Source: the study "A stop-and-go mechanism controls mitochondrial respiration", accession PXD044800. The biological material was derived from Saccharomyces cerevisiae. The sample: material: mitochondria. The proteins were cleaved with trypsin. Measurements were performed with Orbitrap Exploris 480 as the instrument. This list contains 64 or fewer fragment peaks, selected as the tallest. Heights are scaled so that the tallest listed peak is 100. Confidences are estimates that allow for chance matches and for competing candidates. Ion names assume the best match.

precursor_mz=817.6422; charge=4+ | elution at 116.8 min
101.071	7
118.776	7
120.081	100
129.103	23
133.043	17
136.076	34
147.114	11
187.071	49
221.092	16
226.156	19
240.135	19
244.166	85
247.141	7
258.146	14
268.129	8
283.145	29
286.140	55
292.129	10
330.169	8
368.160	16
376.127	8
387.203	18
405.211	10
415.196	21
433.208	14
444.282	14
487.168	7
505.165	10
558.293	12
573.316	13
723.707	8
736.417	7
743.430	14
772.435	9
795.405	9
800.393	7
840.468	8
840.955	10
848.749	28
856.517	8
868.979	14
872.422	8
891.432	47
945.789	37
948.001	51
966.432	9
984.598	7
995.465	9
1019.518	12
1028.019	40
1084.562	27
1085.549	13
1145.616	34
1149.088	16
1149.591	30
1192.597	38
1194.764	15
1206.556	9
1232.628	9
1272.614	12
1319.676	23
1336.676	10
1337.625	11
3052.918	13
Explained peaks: y1 +K at 147.114, y2 +P at 244.166, y4 +SL at 444.282, y7 +EAV at 743.430, y8 +I at 856.517, y9 +K at 984.598, y11 +PI at 1194.764, y13 2+ +NM[Dioxidation] at 736.417, y15 2+ +HA at 840.468, y16 2+ +G at 868.979, y18 2+ +GT at 948.001, y19 2+ +C[Carbamidomethyl] at 1028.019, y20 2+ +L at 1084.562, y21 2+ +E at 1149.088, y22 2+ +S at 1192.597, y22 3+ at 795.405, y23 2+ +C[Carbamidomethyl] at 1272.614, y23 3+ at 848.749, y24 3+ +A at 872.422, y25 3+ +G at 891.432, y26 3+ +Y at 945.789, b2 +EG at 187.071, b3 +V at 286.140, b4 +F at 433.208, y1-H2O at 129.103, y2-H2O at 226.156, y19-NH3 2+ at 1019.518, b3-H2O at 268.129, b4-H2O at 415.196, a3 at 258.146, a4 at 405.211, internal YG at 221.092, internal YGA at 292.129, internal SEL at 330.169, internal FYG at 368.160, internal GAC[Carbamidomethyl]S at 376.127, imm. F at 120.081, imm. C(cam) at 133.043, imm. Y at 136.076, y21 2+ M+1 at 1149.591
ID: EGVFYGAC[Carbamidomethyl]SELC[Carbamidomethyl]GTGHANM[Dioxidation]PIKIEAVSLPK [high, 90%]
Precursor mass error: -0.4 ppm
Explained intensity: 76%
Protein: Cytochrome c oxidase subunit 2 (COX2, P00410)
Protein positions: 214-243
Precursor neutral mass: 3266.540 Da